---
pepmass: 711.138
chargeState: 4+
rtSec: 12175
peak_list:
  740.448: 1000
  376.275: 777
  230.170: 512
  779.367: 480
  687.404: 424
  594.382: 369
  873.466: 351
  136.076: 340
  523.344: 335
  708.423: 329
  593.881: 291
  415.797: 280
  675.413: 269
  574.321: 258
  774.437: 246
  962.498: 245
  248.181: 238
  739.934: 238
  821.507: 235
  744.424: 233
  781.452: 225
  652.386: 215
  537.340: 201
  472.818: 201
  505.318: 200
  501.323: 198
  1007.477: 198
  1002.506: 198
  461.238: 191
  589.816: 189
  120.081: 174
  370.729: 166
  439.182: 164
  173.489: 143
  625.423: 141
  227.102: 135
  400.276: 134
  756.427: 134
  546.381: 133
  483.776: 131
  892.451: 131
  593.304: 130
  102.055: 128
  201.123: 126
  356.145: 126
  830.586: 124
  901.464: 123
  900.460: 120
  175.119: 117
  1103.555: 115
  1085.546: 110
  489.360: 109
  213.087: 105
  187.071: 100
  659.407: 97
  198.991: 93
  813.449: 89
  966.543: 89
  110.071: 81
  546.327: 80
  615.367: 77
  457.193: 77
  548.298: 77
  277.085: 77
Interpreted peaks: y_1 376.275, y_3 830.586, y_3^2+ 415.797, y_4^2+ 472.818, y_5^2+ 537.340, y_6^2+ 593.881, y_7^2+ 675.413, y_8^2+ 739.934, y_9^2+ 813.449, b_2 400.276, b_3 501.323, b_4 687.404, b_5 744.424, b_6 873.466, b_7 1002.506, b_8 1103.555, y_9-CH4SO^2+ 781.452, b_8-H2O 1085.546, a_4 659.407, immonium E 102.055, immonium Y 136.076, whole tag 230.170, y_6^2+ 13C 594.382
Peptide call: [TMT6plex]-GITWGEETLM[Oxidation]EYLENPK[TMT6plex]K[TMT6plex] 99%
Elemental formula: C120[13C]12H208N25[15N]3O38S | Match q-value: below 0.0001

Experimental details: Sample species: Sus scrofa domesticus. The sample: strain: Large White; material: myocardial tissue. Protein cleavage by trypsin. Data were collected with HCD fragmentation on Orbitrap Fusion.